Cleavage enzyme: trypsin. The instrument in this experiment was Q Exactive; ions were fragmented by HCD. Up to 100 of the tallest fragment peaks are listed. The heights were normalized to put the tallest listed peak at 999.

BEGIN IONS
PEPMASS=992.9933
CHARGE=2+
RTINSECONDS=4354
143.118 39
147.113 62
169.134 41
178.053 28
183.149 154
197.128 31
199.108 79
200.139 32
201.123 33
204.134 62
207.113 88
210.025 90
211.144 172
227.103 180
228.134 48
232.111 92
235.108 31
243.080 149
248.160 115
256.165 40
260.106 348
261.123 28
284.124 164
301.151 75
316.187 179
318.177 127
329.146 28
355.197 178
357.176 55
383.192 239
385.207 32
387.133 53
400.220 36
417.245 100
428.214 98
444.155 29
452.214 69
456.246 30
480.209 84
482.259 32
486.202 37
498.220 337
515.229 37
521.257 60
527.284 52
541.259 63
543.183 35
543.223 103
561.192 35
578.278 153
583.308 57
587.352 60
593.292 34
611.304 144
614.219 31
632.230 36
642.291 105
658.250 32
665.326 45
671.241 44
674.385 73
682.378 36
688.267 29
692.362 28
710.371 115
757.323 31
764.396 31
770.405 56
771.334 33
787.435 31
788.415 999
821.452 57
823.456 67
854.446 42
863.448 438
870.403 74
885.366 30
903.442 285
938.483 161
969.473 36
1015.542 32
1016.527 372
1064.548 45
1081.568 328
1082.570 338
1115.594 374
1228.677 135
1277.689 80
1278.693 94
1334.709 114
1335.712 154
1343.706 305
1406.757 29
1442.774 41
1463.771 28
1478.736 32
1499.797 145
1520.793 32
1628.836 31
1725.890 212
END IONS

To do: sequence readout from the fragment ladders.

The precursor, m/z 992.9933 with charge state 2+, has neutral mass 1983.972 Da.

y ions in order from the C-terminus, measured from water plus a proton (19.018):
y1 147.113: +128.095 = K
y2 248.160: +101.047 = T
y(n) 521.257: +273.097 = possibly C(+57.02) + L/I, or S + W
y(n) 578.278: +57.021 = G
y(n) 788.415: +210.137 = possibly L/I + P
y(n) 903.442: +115.027 = D
y(n) 1016.527: +113.085 = L/I
y(n) 1115.594: +99.067 = V
y(n) 1228.677: +113.083 = L/I
y(n) 1343.706: +115.029 = D
y(n) 1442.774: +99.068 = V
y(n) 1499.797: +57.023 = G
y(n) 1628.836: +129.039 = E
y(n) 1725.890: +97.054 = P
The last y ion falls 259.09 short of MH+, which corresponds to possibly C(+57.02) + V, or M + Q

Here is the b series, read from the N-terminus and starting from a proton (1.007):
b2 260.106: +259.099 = possibly C(+57.02) + V, or M + Q
b4 486.202: +226.096 = possibly E + P
b5 543.223: +57.021 = G
b6 642.291: +99.068 = V
b7 757.323: +115.032 = D
b8 870.403: +113.080 = L/I
b9 969.473: +99.070 = V

So far the sequence reads <259.099>PEGVDLVLD<210.137>G<273.097>TK, with masses in place of the unread parts. Each L may be isoleucine.

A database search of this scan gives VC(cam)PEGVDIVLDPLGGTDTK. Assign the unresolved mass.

259.099 = VC(cam) (calculated 259.099)
210.137 = PL (calculated 210.137)
273.097 = GTD (calculated 273.096)
The peptide's calculated mass is 1983.982 Da.

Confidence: 90%
Fragment matches:
147.113	y1+
248.160	y2+
521.257	y5+
578.278	y6+
788.415	y8+
903.442	y9+
1016.527	y10+
1115.594	y11+
1228.677	y12+
1343.706	y13+
1442.774	y14+
1499.797	y15+
1628.836	y16+
1725.890	y17+
863.448	y17++
260.106	b2+
486.202	b4+
543.223	b5+
642.291	b6+
757.323	b7+
870.403	b8+
969.473	b9+
770.405	y8-H2O+
854.446	y17-H2O++
1064.548	b10-H2O+
232.111	a2+
515.229	a5+
183.149	int. PL-CO
199.108	int. PE-CO
211.144	int. PL
227.103	int. PE
228.134	int. LGG
284.124	int. PEG
383.192	int. PEGV
385.207	int. GVDI
387.133	int. C(cam)PE
444.155	int. C(cam)PEG
498.220	int. PEGVD
541.259	int. PLGGTD
611.304	int. PEGVDI
Probable co-eluting peptide: SFDNGGAGPVPYFSGIVNGK [z=2] - y2+ 204.134, b2+ 235.108, y3+ 318.177, y4+ 417.245, y6+ 587.352, y7+ 674.385, y8+ 821.452, y10+ 1081.568, y12+ 1277.689, y13+ 1334.709